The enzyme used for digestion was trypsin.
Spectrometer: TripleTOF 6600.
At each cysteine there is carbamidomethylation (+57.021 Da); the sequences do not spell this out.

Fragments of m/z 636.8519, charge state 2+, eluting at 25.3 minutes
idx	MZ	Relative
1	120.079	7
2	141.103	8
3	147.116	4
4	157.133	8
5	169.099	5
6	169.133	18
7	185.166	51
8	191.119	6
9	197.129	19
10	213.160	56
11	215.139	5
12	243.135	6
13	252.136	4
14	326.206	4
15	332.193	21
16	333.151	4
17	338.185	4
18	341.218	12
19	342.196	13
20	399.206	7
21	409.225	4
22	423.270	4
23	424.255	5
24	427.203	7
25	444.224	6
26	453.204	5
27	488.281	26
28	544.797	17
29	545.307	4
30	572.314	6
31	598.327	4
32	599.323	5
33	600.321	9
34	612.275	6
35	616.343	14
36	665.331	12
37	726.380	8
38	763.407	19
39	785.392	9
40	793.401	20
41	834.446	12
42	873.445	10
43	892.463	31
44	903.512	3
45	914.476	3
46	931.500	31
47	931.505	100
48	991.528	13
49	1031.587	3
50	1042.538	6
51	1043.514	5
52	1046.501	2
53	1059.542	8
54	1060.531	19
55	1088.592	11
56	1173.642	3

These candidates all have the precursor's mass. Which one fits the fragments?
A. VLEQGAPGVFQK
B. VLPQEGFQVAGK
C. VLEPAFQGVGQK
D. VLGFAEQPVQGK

VLEPAFQGVGQK, listed as C.

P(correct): 99%
Fragment annotation: 332.193 y(3), 488.281 y(5), 616.343 y(6), 763.407 y(7), 834.446 y(8), 931.500 y(9), 1060.531 y(10), 1173.642 y(11), 213.160 b(2), 342.196 b(3), 599.323 y(6)-NH3, 914.476 y(9)-NH3, 1042.538 y(10)-H2O, 1043.514 y(10)-NH3, 185.166 a(2), 141.103 internal-PA-CO, 169.099 internal-PA, 243.135 internal-LE, 444.224 internal-PAFQ, 120.079 imm(F)
Probable second peptide in the scan: LTSVFGGAAEPPK/2 at m/z 637.34, with 215.139 b(2), 341.218 y(3), 726.380 y(8), 873.445 y(9), 1059.542 y(11)